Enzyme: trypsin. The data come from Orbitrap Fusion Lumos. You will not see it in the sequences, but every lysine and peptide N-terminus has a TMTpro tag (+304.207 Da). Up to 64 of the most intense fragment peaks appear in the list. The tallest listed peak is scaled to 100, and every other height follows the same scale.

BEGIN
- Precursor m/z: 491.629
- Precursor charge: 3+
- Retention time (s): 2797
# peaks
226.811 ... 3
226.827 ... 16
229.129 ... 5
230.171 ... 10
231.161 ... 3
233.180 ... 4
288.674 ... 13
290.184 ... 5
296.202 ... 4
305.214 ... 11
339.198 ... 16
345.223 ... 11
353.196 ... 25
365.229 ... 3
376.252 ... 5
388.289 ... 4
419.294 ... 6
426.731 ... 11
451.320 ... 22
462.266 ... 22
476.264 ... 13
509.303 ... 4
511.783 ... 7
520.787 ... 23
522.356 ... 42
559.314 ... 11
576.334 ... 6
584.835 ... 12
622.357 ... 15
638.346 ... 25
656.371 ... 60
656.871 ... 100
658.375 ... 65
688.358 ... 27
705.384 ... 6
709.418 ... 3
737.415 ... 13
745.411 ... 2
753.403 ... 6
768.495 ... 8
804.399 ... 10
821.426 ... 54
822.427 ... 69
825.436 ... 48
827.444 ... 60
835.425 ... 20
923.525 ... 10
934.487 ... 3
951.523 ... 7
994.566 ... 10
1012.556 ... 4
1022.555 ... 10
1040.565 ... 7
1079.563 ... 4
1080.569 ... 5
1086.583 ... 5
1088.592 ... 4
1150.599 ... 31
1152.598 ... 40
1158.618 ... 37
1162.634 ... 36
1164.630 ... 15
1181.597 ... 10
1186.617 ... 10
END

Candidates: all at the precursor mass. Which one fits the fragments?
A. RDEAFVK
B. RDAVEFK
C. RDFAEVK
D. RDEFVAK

D, peptide RDEFVAK. Matched fragment ions of the b and y series: 10 for A, 7 for B, 7 for C and 13 for D.

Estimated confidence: 0.99
Fragment assignments: b1++ = 231.16, b2++ = 288.67, tag ion = 305.21, b3++ = 353.20, b4++ = 426.73, y1 = 451.32, b5++ = 476.26, b6++ = 511.78, y2 = 522.36, b2-NH3 = 559.31, b3-NH3 = 688.36, b3 = 705.38, y4 = 768.50, b4-NH3 = 835.43, a5 = 923.53, b5-NH3 = 934.49, b5 = 951.52, a6 = 994.57, y6 = 1012.56, b6 = 1022.56